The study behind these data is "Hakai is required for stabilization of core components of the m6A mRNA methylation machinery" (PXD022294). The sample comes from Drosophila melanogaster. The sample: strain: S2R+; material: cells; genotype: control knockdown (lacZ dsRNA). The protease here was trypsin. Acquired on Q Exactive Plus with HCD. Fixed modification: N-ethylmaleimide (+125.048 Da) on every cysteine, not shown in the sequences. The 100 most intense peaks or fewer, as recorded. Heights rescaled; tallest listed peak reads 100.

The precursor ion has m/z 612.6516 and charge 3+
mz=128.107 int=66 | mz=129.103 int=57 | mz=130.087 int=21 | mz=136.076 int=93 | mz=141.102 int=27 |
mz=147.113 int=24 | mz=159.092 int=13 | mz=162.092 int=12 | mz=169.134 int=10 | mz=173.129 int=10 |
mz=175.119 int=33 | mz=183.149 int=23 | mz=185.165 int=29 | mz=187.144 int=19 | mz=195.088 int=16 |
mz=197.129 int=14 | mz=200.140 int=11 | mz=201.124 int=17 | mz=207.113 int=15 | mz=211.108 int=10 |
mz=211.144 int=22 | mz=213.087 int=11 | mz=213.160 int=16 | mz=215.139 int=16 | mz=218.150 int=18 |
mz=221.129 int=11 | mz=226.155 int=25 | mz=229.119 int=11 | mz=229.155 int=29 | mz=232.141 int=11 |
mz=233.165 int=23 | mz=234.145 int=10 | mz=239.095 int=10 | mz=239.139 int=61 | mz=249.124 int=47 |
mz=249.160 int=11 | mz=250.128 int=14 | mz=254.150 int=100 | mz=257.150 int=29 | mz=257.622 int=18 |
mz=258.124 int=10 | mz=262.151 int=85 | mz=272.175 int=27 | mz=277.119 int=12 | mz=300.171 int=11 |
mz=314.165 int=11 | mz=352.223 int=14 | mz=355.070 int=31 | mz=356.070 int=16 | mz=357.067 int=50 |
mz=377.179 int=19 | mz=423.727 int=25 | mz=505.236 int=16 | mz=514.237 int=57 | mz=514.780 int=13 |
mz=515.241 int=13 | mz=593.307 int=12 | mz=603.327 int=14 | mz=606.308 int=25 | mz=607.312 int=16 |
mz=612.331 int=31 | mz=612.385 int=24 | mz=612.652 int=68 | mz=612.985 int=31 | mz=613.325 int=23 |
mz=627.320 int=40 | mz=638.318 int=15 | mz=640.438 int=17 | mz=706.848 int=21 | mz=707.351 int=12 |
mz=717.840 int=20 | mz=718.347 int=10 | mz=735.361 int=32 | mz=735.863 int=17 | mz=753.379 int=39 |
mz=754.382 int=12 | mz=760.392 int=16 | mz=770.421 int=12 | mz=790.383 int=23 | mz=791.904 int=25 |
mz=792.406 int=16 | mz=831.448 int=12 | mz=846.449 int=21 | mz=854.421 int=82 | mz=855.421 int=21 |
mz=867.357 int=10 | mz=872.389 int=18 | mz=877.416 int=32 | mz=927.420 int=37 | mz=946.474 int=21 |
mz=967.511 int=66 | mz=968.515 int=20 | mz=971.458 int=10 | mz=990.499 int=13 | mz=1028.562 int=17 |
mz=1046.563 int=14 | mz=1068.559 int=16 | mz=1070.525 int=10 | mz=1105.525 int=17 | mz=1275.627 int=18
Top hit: [+26.0157]-INIGHGIDLSYLHDSR
Confidence: 0.80
Neutral mass: 1834.933 Da
What each peak is:
136.076  immonium Y
175.119  y1
226.155  a2
254.150  b2
257.622  y4^2
258.124  y4^2 isotope
262.151  y2
314.165  y5^2
377.179  y3
423.727  b8^2
514.237  y4
514.780  b10-H2O^2
515.241  y4 isotope
612.652  parent^3
612.985  parent^3 isotope
613.325  parent^3 2nd isotope
627.320  y5
638.318  y11^2
706.848  y12^2
707.351  y12^2 isotope
735.361  y13^2
735.863  y13^2 isotope
790.383  y6
791.904  y14^2
792.406  y14^2 isotope
846.449  b8
877.416  y7
990.499  y8
1028.562  b10-H2O
1046.563  b10
1105.525  y9
1275.627  y11